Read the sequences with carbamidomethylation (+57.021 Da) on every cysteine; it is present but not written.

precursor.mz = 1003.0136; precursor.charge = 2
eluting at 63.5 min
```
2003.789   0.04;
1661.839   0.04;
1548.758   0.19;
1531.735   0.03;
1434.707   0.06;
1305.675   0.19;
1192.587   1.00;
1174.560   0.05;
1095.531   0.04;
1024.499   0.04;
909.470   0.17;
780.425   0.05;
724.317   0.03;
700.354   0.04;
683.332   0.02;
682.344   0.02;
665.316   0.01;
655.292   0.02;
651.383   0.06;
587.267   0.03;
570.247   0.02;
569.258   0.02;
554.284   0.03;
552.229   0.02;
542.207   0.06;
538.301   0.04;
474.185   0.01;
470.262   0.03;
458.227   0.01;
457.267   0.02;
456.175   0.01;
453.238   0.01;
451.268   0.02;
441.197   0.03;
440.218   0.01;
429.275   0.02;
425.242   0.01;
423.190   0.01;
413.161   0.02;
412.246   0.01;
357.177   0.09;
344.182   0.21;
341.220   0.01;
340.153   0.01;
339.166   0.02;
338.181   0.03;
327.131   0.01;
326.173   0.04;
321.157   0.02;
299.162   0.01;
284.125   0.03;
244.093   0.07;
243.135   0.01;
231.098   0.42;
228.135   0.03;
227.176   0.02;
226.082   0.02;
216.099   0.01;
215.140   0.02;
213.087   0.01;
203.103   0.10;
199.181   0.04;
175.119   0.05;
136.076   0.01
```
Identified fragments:
175.119 y1 +R
338.181 y2 +Y
451.268 y3 +I
538.301 y4 +S
651.383 y5 +I
780.425 y6 +E
909.470 y7 +E
1024.499 y8 +D
1095.531 y9 +A
1192.587 y10 +P
1305.675 y11 +L
1434.707 y12 +E
1548.758 y13 +N
1661.839 y14 +I
231.098 b2 +TE
344.182 b3 +L
457.267 b4 +I
700.354 b6 +NE
321.157 y2-NH3
1531.735 y13-NH3
213.087 b2-H2O
326.173 b3-H2O
554.284 b5-NH3
682.344 b6-H2O
683.332 b6-NH3
203.103 a2
429.275 a4
199.181 int LI-CO
215.140 int EL-CO
216.099 int NE-CO
226.082 int NE-H2O
227.176 int LI
228.135 int IN
243.135 int EL
244.093 int NE
284.125 int PAD
339.166 int INE-H2O
341.220 int LIN
357.177 int INE
470.262 int ELIN
542.207 int PADEE
655.292 int PADEEI
136.076 imm(Y)
Candidate: TELINELPADEEISIYR (confident)
Molecular formula: C88H141N21O32
Error: +3.7 ppm
Matched intensity: 90%
Bonds covered: 15 of 16
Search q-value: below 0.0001
Precursor neutral mass: 2004.013 Da
Order taken from the database: T1-E2

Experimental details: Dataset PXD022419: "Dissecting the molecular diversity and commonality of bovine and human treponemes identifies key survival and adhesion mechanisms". Conditions of this sample: material: cell pellet. The enzyme used for digestion was trypsin. MS used: Q Exactive.